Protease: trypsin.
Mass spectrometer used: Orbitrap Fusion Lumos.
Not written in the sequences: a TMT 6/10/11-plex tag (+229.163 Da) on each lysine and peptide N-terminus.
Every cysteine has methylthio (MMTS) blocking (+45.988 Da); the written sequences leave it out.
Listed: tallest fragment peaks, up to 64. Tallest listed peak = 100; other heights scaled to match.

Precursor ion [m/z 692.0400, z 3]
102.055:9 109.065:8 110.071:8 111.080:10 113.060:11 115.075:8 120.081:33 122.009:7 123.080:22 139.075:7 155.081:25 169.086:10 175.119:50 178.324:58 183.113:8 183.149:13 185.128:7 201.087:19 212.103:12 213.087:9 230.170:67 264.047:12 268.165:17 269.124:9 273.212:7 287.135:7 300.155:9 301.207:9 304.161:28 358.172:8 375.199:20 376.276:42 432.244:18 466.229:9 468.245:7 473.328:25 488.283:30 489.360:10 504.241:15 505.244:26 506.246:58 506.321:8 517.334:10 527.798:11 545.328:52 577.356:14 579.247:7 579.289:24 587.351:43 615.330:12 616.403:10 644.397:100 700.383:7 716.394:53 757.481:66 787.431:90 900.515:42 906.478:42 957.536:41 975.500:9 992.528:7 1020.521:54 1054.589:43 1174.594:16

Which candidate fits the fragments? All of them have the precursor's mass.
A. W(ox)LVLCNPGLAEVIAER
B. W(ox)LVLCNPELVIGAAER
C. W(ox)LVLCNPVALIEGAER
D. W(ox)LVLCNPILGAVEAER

A

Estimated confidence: 90%
Fragment assignments:
175.119: y1
304.161: y2
375.199: y3
488.283: y4
587.351: y5
716.394: y6
787.431: y7
900.515: y8
957.536: y9
1054.589: y10
527.798: y10++
432.244: b1
545.328: b2
644.397: b3
757.481: b4
906.478: b5
1020.521: b6
1174.594: b8
287.135: y2-NH3
358.172: y3-NH3
517.334: a2
616.403: a3
992.528: a6
155.081: internal-PG
185.128: internal-LA
201.087: internal-AE
212.103: internal-NP
264.047: internal-CN
268.165: internal-PGL
269.124: internal-NPG
300.155: internal-AEV
468.245: internal-PGLAE
102.055: immonium E
230.170: intact tag